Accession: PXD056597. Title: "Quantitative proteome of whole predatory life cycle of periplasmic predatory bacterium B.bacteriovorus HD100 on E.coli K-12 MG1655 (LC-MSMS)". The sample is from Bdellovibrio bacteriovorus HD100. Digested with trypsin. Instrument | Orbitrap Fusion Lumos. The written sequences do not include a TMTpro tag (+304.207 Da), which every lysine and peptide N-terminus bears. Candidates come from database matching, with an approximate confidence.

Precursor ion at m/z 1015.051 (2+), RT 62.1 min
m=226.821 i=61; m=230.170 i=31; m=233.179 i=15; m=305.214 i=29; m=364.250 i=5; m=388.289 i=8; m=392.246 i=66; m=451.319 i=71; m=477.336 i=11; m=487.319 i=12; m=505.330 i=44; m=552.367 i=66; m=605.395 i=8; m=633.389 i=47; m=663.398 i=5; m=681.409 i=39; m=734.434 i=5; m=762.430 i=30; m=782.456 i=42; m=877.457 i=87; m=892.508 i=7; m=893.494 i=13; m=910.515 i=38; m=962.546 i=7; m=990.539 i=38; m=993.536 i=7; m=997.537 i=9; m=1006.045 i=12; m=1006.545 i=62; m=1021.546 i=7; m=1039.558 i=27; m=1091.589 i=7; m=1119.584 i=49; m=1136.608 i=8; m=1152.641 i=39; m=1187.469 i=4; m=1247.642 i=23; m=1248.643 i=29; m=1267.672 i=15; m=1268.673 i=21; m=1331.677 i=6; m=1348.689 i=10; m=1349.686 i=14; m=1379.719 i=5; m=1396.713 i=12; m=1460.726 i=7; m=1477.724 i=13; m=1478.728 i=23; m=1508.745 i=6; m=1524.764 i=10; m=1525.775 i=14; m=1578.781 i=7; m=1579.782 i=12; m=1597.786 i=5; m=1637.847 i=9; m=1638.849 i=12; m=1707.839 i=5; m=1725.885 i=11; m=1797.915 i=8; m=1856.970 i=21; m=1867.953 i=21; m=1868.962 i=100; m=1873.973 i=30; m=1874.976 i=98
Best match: SIQEDLEQTETK
Est. probability: 99%
Runners-up: none in contention
Modified residues: only the fixed ones; Formula: C74[13C]14H147N17[15N]4O32; Monoisotopic mass: 2028.0872 Da; Share of listed intensity explained: 70%; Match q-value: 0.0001; Neutral mass: 2028.087 Da
Fragment ions:
  451.319 y1
  552.367 y2
  681.409 y3
  782.456 y4
  910.515 y5
  1039.558 y6
  1152.641 y7
  1267.672 y8
  1396.713 y9
  1524.764 y10
  1637.847 y11
  392.246 b1
  505.330 b2
  633.389 b3
  762.430 b4
  877.457 b5
  990.539 b6
  1119.584 b7
  1247.642 b8
  1348.689 b9
  1477.724 b10
  1578.781 b11
  663.398 y3-H2O
  892.508 y5-H2O
  893.494 y5-NH3
  1021.546 y6-H2O
  487.319 b2-H2O
  364.250 a1
  477.336 a2
  605.395 a3
  734.434 a4
  962.546 a6
  1091.589 a7
  1006.045 p-H2O++
  1006.545 p-NH3++
  305.214 cleaved tag
  1248.643 b8 M+1
  1268.673 y8 M+1
  1349.686 b9 M+1
  1478.728 b10 M+1
  1525.775 y10 M+1
  1579.782 b11 M+1
  1638.849 y11 M+1